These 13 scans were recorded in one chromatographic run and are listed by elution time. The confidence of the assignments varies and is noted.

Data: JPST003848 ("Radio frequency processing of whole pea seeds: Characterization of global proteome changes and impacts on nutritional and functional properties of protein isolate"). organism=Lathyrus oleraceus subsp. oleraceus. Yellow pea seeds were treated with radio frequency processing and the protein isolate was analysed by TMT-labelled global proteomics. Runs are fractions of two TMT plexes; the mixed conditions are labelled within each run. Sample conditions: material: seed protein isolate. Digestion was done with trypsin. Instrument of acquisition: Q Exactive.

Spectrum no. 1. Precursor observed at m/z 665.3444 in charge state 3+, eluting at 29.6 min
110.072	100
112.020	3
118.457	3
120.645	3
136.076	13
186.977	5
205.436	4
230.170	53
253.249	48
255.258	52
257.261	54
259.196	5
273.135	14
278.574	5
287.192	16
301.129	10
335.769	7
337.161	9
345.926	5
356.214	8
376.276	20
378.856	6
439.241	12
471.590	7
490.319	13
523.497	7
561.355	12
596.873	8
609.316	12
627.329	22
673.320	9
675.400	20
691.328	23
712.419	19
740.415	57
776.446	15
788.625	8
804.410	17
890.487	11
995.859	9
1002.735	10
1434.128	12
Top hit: [+229.1629]-GS[-18.0106]M[+15.9949]STIHYNTNANK[+229.1629] 0.60 or [+229.1629]-GSM[+15.9949]S[-18.0106]TIHYNTNANK[+229.1629] 0.15 or [+229.1629]-GSM[+15.9949]ST[-18.0106]IHYNTNANK[+229.1629] 0.10
Peaks accounted for for the leading candidate:
m/z 376.276: y1
m/z 490.319: y2
m/z 561.355: y3
m/z 675.400: y4
m/z 776.446: y5
m/z 890.487: y6
m/z 287.192: b1
m/z 356.214: b2
m/z 691.328: b5
m/z 804.410: b6
m/z 627.329: b5-64
m/z 673.320: b5-18
m/z 740.415: b6-64
m/z 259.196: a1
m/z 110.072: immonium H
m/z 136.076: immonium Y
m/z 230.170: tag ion

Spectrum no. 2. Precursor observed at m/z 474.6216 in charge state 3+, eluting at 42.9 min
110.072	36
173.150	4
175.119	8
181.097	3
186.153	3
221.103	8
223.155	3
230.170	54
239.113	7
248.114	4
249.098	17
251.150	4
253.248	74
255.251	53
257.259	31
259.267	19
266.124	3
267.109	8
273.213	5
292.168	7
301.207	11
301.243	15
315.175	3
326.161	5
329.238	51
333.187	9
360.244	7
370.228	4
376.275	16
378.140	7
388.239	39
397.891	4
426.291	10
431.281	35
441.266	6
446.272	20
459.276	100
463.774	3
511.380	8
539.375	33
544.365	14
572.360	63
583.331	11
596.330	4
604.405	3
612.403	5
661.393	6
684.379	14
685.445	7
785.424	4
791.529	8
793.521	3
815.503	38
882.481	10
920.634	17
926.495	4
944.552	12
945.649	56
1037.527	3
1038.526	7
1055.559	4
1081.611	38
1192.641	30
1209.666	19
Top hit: [+229.1629]-VPIPTTHLSAR via the M+1 peak 0.99
Modifications: a TMT 6/10/11-plex tag on the N-terminus; Theoretical neutral mass: 1419.8401 Da; Cleavages seen: 9 of 10
Peaks accounted for:
m/z 175.119: y1
m/z 333.187: y3
m/z 446.272: y4
m/z 583.331: y5
m/z 292.168: y5(2+)
m/z 684.379: y6
m/z 785.424: y7
m/z 882.481: y8
m/z 329.238: b1
m/z 426.291: b2
m/z 539.375: b3
m/z 315.175: y3-18
m/z 301.243: a1
m/z 511.380: a3
m/z 110.072: immonium H
m/z 230.170: tag ion

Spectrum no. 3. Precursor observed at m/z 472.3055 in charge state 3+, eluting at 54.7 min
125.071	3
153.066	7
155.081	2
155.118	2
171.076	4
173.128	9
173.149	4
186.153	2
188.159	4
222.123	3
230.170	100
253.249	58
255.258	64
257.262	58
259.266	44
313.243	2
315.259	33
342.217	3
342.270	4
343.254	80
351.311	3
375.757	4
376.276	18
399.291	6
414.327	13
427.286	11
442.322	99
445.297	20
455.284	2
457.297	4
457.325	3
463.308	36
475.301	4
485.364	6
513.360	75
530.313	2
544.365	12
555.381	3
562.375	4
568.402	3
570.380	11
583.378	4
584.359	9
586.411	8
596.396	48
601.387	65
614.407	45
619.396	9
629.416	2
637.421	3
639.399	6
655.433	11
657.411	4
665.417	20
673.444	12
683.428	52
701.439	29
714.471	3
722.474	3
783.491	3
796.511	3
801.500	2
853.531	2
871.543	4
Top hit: no peptide assigned

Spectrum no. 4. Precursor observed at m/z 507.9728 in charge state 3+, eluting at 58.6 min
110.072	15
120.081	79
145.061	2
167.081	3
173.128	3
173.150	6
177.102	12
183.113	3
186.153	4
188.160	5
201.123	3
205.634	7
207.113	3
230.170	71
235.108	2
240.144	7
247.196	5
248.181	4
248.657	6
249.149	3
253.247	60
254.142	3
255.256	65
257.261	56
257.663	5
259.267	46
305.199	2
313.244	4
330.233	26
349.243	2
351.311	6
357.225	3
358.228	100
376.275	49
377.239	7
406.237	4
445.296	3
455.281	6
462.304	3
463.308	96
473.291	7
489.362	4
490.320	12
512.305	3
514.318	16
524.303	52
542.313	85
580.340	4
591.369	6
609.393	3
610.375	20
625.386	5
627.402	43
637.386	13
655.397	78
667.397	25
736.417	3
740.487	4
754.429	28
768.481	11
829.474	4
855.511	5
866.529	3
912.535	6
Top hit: [+229.1629]-QPSLLSGFSK[+229.1629] 0.99
Modifications: a TMT 6/10/11-plex tag on the N-terminus and a TMT 6/10/11-plex tag on K10; Theoretical neutral mass: 1520.8968 Da; Cleavages seen: 9 of 9
Peaks accounted for:
m/z 376.275: y1
m/z 463.308: y2
m/z 610.375: y3
m/z 667.397: y4
m/z 754.429: y5
m/z 358.228: b1
m/z 455.281: b2
m/z 542.313: b3
m/z 655.397: b4
m/z 768.481: b5
m/z 855.511: b6
m/z 912.535: b7
m/z 445.296: y2-18
m/z 736.417: y5-18
m/z 524.303: b3-18
m/z 637.386: b4-18
m/z 330.233: a1
m/z 514.318: a3
m/z 627.402: a4
m/z 740.487: a5
m/z 145.061: internal SG
m/z 173.128: internal SL-28
m/z 183.113: internal SL-18
m/z 201.123: internal SL
m/z 207.113: internal FS-28
m/z 235.108: internal FS
m/z 120.081: immonium F
m/z 230.170: tag ion

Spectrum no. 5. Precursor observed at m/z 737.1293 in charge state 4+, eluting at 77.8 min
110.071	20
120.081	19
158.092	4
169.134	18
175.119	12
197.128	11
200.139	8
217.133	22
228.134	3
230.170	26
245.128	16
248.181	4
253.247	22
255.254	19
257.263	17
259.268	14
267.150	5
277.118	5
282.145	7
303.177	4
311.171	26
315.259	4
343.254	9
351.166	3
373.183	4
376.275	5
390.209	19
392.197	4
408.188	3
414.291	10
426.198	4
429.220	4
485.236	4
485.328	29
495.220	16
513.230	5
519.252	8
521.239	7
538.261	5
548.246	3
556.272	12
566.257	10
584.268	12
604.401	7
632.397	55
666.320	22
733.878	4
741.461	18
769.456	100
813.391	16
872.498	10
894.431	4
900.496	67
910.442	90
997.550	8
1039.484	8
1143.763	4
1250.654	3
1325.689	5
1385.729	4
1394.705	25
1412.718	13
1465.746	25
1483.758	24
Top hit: [+229.1629]-IAAFHMPPSSGSAPVNLEPFFESAGR 0.99
Modifications: a TMT 6/10/11-plex tag on the N-terminus; Theoretical neutral mass: 2944.4745 Da; Cleavages seen: 18 of 25
Peaks accounted for:
m/z 175.119: y1
m/z 303.177: y3
m/z 390.209: y4
m/z 519.252: y5
m/z 666.320: y6
m/z 813.391: y7
m/z 910.442: y8
m/z 1039.484: y9
m/z 343.254: b1
m/z 414.291: b2
m/z 485.328: b3
m/z 632.397: b4
m/z 769.456: b5
m/z 900.496: b6
m/z 997.550: b7
m/z 1325.689: b11
m/z 1412.718: b12
m/z 1483.758: b13
m/z 158.092: y1-17
m/z 373.183: y4-17
m/z 1250.654: b10-18
m/z 1394.705: b12-18
m/z 1465.746: b13-18
m/z 315.259: a1
m/z 604.401: a4
m/z 741.461: a5
m/z 872.498: a6
m/z 169.134: internal PV-28
m/z 197.128: internal PV
m/z 200.139: internal NL-28
m/z 217.133: internal PF-28
m/z 228.134: internal NL
m/z 245.128: internal PF
m/z 277.118: internal FE
m/z 282.145: internal PPS
m/z 311.171: internal PVN
m/z 392.197: internal PFF
m/z 426.198: internal PPSSG
m/z 513.230: internal FHMP
m/z 521.239: internal EPFF
m/z 110.071: immonium H
m/z 120.081: immonium F
m/z 230.170: tag ion

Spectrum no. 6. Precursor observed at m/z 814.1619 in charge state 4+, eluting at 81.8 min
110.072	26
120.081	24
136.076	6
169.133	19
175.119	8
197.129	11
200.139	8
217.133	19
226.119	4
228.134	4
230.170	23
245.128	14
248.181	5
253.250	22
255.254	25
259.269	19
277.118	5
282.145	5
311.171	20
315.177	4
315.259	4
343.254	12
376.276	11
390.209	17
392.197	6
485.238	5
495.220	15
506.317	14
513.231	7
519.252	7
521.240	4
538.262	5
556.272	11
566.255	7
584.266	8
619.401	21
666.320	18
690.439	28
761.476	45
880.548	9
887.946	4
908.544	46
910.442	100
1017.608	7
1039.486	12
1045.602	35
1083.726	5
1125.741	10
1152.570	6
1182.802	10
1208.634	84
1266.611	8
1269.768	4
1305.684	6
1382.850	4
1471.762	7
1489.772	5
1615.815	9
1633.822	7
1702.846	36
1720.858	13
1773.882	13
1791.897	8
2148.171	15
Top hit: [+229.1629]-LYIAAFHM[+31.9898]PPSSGSAPVNLEPFFESAGR 0.90
Modifications: a TMT 6/10/11-plex tag on the N-terminus and dioxidation on M8; Theoretical neutral mass: 3252.6117 Da; Cleavages seen: 21 of 27
Peaks accounted for:
m/z 175.119: y1
m/z 390.209: y4
m/z 519.252: y5
m/z 666.320: y6
m/z 910.442: y8
m/z 1039.486: y9
m/z 1152.570: y10
m/z 1266.611: y11
m/z 343.254: b1
m/z 506.317: b2
m/z 619.401: b3
m/z 690.439: b4
m/z 761.476: b5
m/z 908.544: b6
m/z 1045.602: b7
m/z 1208.634: b8
m/z 1305.684: b9
m/z 1489.772: b11
m/z 1633.822: b13
m/z 1720.858: b14
m/z 1791.897: b15
m/z 1471.762: b11-18
m/z 1615.815: b13-18
m/z 1702.846: b14-18
m/z 1773.882: b15-18
m/z 315.259: a1
m/z 880.548: a6
m/z 1017.608: a7
m/z 169.133: internal PV-28
m/z 197.129: internal PV
m/z 200.139: internal NL-28
m/z 217.133: internal PF-28
m/z 228.134: internal NL
m/z 245.128: internal PF
m/z 277.118: internal FE
m/z 282.145: internal PPS
m/z 311.171: internal PVN
m/z 392.197: internal PFF
m/z 513.231: internal PPSSGS
m/z 521.240: internal EPFF
m/z 110.072: immonium H
m/z 120.081: immonium F
m/z 136.076: immonium Y
m/z 230.170: tag ion

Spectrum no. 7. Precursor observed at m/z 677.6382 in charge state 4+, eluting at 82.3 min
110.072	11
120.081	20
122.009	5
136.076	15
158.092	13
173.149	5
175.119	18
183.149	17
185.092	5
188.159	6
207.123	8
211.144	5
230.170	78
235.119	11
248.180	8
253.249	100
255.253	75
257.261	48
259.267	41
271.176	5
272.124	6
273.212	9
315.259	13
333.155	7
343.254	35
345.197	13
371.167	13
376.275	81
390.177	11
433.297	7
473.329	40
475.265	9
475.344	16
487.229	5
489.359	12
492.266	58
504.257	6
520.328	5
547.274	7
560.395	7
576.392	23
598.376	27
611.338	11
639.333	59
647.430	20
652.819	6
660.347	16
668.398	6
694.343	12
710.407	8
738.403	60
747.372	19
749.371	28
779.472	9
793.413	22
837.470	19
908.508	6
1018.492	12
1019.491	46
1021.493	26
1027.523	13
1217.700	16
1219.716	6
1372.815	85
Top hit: [+229.1629]-FDFVVAPLTDPSYRPSLVPK[+229.1629] via the M+1 peak 0.90
Modifications: a TMT 6/10/11-plex tag on the N-terminus and a TMT 6/10/11-plex tag on K20; Theoretical neutral mass: 2705.5198 Da; Cleavages seen: 8 of 19
Peaks accounted for:
m/z 376.275: y1
m/z 473.329: y2
m/z 1372.815: y10
m/z 492.266: b2
m/z 639.333: b3
m/z 738.403: b4
m/z 837.470: b5
m/z 908.508: b6
m/z 611.338: a3
m/z 710.407: a4
m/z 504.257: internal PSYR
m/z 120.081: immonium F
m/z 136.076: immonium Y
m/z 230.170: tag ion

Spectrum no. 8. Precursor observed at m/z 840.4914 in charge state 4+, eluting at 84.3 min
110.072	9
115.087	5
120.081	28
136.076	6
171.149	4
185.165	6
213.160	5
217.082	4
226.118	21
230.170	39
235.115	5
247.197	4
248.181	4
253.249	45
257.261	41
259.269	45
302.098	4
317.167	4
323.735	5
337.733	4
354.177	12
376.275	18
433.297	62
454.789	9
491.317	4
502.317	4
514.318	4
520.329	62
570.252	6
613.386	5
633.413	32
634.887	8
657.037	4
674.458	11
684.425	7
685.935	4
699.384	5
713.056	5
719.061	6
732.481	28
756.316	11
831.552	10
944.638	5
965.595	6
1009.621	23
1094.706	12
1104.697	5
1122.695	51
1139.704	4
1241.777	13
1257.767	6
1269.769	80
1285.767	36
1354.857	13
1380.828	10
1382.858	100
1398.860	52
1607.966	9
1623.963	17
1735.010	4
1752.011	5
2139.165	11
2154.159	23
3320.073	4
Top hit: [+229.1629]-SK[+229.1629]PHTLFLPQYTD[-18.0106]ADFILVVLSGK[+229.1629] 0.25 or [+229.1629]-SK[+229.1629]PHTLFLPQYTDAD[-18.0106]FILVVLSGK[+229.1629] 0.25 or [+229.1629]-SK[+229.1629]PHTLFLPQYT[-18.0106]DADFILVVLSGK[+229.1629] 0.20 or [+229.1629]-SK[+229.1629]PHTIFLPQYT[-18.0106]DADFILVVLSGK[+229.1629] 0.20
Peaks accounted for for the leading candidate:
m/z 376.275: y1
m/z 433.297: y2
m/z 520.329: y3
m/z 633.413: y4
m/z 732.481: y5
m/z 831.552: y6
m/z 944.638: y7
m/z 674.458: b2
m/z 337.733: b2(2+)
m/z 454.789: b4(2+)
m/z 1009.621: b5
m/z 1122.695: b6
m/z 1269.769: b7
m/z 1382.858: b8
m/z 1607.966: b10
m/z 657.037: b13(3+)
m/z 719.061: b15(3+)
m/z 502.317: y3-18
m/z 1104.697: b6-18
m/z 1094.706: a6
m/z 1241.777: a7
m/z 1354.857: a8
m/z 185.165: internal LV-28
m/z 213.160: internal LV
m/z 226.118: internal PQ
m/z 110.072: immonium H
m/z 120.081: immonium F
m/z 136.076: immonium Y
m/z 230.170: tag ion

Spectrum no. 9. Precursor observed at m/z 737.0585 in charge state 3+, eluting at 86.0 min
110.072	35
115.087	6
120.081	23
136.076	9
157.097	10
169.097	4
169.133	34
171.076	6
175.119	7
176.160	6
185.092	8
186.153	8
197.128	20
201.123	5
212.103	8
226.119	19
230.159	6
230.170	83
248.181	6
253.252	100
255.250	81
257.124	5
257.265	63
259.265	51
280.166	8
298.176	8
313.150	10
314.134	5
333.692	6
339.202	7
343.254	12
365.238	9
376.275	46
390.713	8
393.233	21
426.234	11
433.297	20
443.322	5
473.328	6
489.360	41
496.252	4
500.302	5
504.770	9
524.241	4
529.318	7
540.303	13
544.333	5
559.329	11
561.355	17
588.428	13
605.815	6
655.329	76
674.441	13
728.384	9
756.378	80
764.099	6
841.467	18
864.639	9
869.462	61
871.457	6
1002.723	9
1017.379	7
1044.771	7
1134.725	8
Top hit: [+229.1629]-YFDTIPVTSSMC[+45.9877]VLK[+229.1629] via the M+1 peak 0.90
Peaks accounted for:
m/z 376.275: y1
m/z 489.360: y2
m/z 588.428: y3
m/z 393.233: b1
m/z 540.303: b2
m/z 655.329: b3
m/z 756.378: b4
m/z 869.462: b5
m/z 365.238: a1
m/z 728.384: a4
m/z 841.467: a5
m/z 280.166: internal PVT-18
m/z 298.176: internal PVT
m/z 120.081: immonium F
m/z 136.076: immonium Y
m/z 230.170: tag ion

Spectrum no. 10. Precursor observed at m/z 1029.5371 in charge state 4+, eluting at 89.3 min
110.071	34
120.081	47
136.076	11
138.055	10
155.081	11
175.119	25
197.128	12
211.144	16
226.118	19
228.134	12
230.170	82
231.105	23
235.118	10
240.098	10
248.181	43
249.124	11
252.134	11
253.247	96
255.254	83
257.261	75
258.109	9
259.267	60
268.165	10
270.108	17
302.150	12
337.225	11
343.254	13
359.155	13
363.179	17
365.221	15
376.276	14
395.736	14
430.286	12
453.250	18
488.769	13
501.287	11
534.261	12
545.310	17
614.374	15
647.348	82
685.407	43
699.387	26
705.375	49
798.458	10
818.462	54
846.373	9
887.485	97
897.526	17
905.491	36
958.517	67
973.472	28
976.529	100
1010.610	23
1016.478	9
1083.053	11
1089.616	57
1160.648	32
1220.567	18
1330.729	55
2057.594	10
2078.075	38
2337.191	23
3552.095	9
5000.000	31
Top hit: [+229.1629]-SW[+31.9898]LGISALAFTEQIATSPLYTASDK[+229.1629]PNDIGNSTR 0.35
Peaks accounted for:
m/z 175.119: y1
m/z 534.261: y5
m/z 647.348: y6
m/z 973.472: y9
m/z 1330.729: y10
m/z 2078.075: y17
m/z 1083.053: y18(2+)
m/z 2337.191: y20
m/z 705.375: b4
m/z 818.462: b5
m/z 905.491: b6
m/z 976.529: b7
m/z 1089.616: b8
m/z 1160.648: b9
m/z 887.485: b6-18
m/z 958.517: b7-18
m/z 211.144: internal PL
m/z 240.098: internal EQ-18
m/z 249.124: internal FT
m/z 258.109: internal EQ
m/z 359.155: internal TEQ
m/z 120.081: immonium F
m/z 136.076: immonium Y
m/z 230.170: tag ion

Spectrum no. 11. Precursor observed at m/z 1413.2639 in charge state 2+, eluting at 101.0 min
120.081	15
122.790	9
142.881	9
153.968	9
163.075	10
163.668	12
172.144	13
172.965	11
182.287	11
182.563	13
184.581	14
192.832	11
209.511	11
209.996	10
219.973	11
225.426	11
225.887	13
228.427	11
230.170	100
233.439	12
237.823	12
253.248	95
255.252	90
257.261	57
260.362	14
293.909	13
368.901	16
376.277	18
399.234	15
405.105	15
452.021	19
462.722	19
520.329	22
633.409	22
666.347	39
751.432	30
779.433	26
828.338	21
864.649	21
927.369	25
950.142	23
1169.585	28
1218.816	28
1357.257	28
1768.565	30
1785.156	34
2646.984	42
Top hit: [+229.1629]-FTMGLFENPLADLSLAN[+0.9840]QLGSK[+229.1629] 0.35 or [+229.1629]-FTMGLFENPLADLSLANQ[+0.9840]LGSK[+229.1629] 0.30 or [+229.1629]-FTMGLFENPLADLSLANQLGSK[+229.1629] via the M+1 peak 0.25
Peaks accounted for for the leading candidate:
m/z 376.277: y1
m/z 520.329: y3
m/z 633.409: y4
m/z 666.347: b4
m/z 779.433: b5
m/z 1169.585: b8
m/z 751.432: a5
m/z 120.081: immonium F
m/z 230.170: tag ion

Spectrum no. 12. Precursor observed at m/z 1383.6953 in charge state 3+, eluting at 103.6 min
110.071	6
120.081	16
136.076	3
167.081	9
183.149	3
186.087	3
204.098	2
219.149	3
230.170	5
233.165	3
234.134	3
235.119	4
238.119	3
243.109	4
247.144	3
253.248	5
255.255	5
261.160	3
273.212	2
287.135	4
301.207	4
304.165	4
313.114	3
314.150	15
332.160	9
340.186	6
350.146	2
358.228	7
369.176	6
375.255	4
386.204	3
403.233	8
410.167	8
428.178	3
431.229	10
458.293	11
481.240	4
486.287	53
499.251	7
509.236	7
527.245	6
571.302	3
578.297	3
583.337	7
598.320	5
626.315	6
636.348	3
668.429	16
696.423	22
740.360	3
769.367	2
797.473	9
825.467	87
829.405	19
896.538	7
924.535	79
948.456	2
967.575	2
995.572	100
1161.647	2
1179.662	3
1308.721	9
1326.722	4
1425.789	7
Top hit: [+229.1629]-AGQPIEVAPSFVFLASNQC[+45.9877]SSYITGQVLHPN[+0.9840]GGTVVNA 0.80
Peaks accounted for:
m/z 204.098: y2
m/z 829.405: y9
m/z 301.207: b1
m/z 358.228: b2
m/z 486.287: b3
m/z 583.337: b4
m/z 696.423: b5
m/z 825.467: b6
m/z 924.535: b7
m/z 995.572: b8
m/z 1179.662: b10
m/z 1326.722: b11
m/z 1425.789: b12
m/z 186.087: y2-18
m/z 948.456: y10-18
m/z 1161.647: b10-18
m/z 1308.721: b11-18
m/z 273.212: a1
m/z 458.293: a3
m/z 668.429: a5
m/z 797.473: a6
m/z 896.538: a7
m/z 967.575: a8
m/z 219.149: internal FV-28
m/z 233.165: internal FL-28
m/z 235.119: internal HP
m/z 243.109: internal NQ
m/z 247.144: internal FV
m/z 261.160: internal FL
m/z 287.135: internal TGQ
m/z 314.150: internal PSF-18
m/z 332.160: internal PSF
m/z 340.186: internal PIE
m/z 350.146: internal HPN[+0.9840]
m/z 386.204: internal LASN
m/z 428.178: internal PN[+0.9840]GGT
m/z 431.229: internal PSFV
m/z 527.245: internal PN[+0.9840]GGTV
m/z 578.297: internal PSFVF
m/z 110.071: immonium H
m/z 120.081: immonium F
m/z 136.076: immonium Y
m/z 230.170: tag ion

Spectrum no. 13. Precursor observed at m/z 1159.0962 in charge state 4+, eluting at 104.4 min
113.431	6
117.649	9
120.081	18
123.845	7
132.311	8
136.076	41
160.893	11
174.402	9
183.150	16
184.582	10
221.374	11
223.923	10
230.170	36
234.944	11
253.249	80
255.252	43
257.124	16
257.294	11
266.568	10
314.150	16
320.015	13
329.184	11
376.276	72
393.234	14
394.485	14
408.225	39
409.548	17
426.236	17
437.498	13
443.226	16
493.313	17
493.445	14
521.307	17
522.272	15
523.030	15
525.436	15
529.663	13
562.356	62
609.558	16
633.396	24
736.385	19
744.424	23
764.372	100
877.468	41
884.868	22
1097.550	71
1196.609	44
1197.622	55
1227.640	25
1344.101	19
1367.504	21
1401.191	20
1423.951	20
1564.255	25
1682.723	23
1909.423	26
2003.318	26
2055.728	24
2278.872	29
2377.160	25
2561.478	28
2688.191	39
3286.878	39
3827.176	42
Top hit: [+229.1629]-YEGGQIYGVPLGGTIVQQPFSIGGSGSSYLYGFFDQAWK[+229.1629] via the M+1 peak 0.85
Modifications: a TMT 6/10/11-plex tag on the N-terminus and a TMT 6/10/11-plex tag on K39; Theoretical neutral mass: 4631.3419 Da; Cleavages seen: 10 of 38
Peaks accounted for:
m/z 376.276: y1
m/z 562.356: y2
m/z 633.396: y3
m/z 1227.640: y8
m/z 393.234: b1
m/z 522.272: b2
m/z 764.372: b5
m/z 877.468: b6
m/z 1097.550: b8
m/z 1196.609: b9
m/z 744.424: y4-17
m/z 736.385: a5
m/z 329.184: internal LGGT
m/z 426.236: internal PLGGT
m/z 120.081: immonium F
m/z 136.076: immonium Y
m/z 230.170: tag ion
m/z 1197.622: b9 isotope